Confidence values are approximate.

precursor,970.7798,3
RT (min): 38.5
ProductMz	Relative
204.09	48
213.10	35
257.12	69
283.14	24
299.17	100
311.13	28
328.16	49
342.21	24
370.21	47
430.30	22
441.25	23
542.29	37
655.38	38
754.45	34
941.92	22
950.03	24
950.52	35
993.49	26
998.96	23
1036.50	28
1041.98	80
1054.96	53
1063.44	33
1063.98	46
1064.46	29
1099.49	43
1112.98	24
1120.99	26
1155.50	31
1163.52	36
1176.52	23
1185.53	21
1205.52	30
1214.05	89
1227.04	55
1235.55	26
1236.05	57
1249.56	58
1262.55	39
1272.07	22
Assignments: -
Best hit: no confident match
Precursor neutral mass: 2909.318 Da

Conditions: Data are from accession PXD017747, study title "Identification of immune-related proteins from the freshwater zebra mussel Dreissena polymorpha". The sample was prepared from Dreissena polymorpha. Protease: trypsin. Data were collected on Q Exactive HF.